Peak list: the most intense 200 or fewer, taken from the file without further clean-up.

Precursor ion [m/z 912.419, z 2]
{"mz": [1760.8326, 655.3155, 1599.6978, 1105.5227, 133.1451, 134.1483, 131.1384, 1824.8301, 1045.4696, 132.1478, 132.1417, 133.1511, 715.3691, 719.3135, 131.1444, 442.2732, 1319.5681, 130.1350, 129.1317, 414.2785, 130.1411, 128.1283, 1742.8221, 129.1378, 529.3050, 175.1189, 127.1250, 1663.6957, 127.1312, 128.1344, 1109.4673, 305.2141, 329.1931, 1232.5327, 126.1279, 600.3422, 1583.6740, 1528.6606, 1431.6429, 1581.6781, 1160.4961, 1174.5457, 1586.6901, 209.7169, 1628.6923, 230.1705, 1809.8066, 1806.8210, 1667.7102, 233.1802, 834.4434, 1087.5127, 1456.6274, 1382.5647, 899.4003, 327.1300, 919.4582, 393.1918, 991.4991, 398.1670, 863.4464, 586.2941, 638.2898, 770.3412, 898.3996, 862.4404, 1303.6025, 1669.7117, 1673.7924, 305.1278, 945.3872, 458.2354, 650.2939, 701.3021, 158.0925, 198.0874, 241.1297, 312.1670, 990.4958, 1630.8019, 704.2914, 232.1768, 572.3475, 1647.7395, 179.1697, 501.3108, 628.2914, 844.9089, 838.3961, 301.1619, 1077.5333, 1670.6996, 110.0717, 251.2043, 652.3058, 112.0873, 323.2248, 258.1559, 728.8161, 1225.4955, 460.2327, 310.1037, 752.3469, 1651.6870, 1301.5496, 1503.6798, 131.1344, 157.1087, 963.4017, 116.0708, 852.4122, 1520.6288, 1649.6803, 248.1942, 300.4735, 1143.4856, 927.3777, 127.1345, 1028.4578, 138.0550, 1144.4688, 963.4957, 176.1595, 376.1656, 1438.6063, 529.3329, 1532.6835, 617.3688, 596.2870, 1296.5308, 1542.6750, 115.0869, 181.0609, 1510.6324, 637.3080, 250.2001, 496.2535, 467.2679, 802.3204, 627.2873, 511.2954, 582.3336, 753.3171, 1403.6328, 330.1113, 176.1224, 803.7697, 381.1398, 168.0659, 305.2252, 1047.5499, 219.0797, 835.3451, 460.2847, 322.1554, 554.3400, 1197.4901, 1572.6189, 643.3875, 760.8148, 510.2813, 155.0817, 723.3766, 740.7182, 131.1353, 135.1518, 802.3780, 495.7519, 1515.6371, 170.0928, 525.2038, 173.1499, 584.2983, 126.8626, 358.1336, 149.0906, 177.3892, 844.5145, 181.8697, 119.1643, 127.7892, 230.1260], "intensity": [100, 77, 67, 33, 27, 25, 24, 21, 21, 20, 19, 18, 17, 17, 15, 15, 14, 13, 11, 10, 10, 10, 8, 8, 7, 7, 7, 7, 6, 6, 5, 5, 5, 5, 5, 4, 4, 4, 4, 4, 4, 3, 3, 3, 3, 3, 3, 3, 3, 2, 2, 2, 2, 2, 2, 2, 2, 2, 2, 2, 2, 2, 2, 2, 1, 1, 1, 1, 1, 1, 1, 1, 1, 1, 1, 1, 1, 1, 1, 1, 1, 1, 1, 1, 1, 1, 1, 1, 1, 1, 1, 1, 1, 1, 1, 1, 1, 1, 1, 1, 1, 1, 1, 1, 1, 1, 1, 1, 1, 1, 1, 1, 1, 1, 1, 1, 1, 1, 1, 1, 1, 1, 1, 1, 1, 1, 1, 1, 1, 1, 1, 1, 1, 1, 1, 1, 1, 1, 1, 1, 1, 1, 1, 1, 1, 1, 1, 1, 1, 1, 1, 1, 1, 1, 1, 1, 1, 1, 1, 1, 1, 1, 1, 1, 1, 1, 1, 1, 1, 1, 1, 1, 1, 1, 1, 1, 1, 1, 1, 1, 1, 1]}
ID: (+304.21)-HSADFGADS(-18.01)QEAM(+15.99)R
Match confidence: 85%
Mods: a TMTpro tag on the N-terminus, dehydration on S9 and oxidation on M13
Molecular formula: C69[13C]7H115N21[15N]2O27S
Calculated mass: 1822.8229 Da
Share of listed intensity explained: 61%
Cleavages seen: 12 of 13
Source protein: Myoglobin (MB, A0A9F2N9H4)
Position in protein: 120-133
Peak assignments:
175.1189	y1
322.1554	y2
393.1918	y3
650.2939	y5
719.3135	y6
1109.4673	y10
1382.5647	y13
442.2732	b1
529.3050	b2
600.3422	b3
715.3691	b4
862.4404	b5
919.4582	b6
990.4958	b7
495.7519	b7 2+
1105.5227	b8
1174.5457	b9
1431.6429	b11
157.1087	y1-H2O
158.0925	y1-NH3
258.1559	y2-CH4SO
305.1278	y2-NH3
329.1931	y3-CH4SO
376.1656	y3-NH3
458.2354	y4-CH4SO
586.2941	y5-CH4SO
655.3155	y6-CH4SO
701.3021	y6-H2O
770.3412	y7-CH4SO
898.3996	y9-CH4SO
1045.4696	y10-CH4SO
1160.4961	y11-CH4SO
511.2954	b2-H2O
582.3336	b3-H2O
1087.5127	b8-H2O
414.2785	a1
501.3108	a2
572.3475	a3
834.4434	a5
1077.5333	a8
327.1300	internal S(-18.01)QE
398.1670	internal S(-18.01)QEA
110.0717	Imm-H
112.0873	Imm-R-NH3
305.2141	cleaved tag
126.1279	tag reporter
127.1250	tag reporter
127.1312	tag reporter
127.1345	tag reporter
128.1283	tag reporter
128.1344	tag reporter
129.1317	tag reporter
129.1378	tag reporter
130.1350	tag reporter
130.1411	tag reporter
131.1344	tag reporter
131.1353	tag reporter
131.1384	tag reporter
131.1444	tag reporter
132.1417	tag reporter
132.1478	tag reporter
133.1451	tag reporter
133.1511	tag reporter
134.1483	tag reporter
135.1518	tag reporter
176.1224	y1 isotope
863.4464	b5 isotope

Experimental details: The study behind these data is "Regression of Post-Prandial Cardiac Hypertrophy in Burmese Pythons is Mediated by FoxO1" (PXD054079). This sample is of Python bivittatus origin. Experimental condition: material: heart ventricle tissue; mixed: pooled feeding timepoints (TMT multiplex). Digestion was done with trypsin. MS/MS acquired on Q Exactive HF-X. These are deconvoluted peaks, so an ion of higher charge, the precursor included, can appear at its 1+ m/z.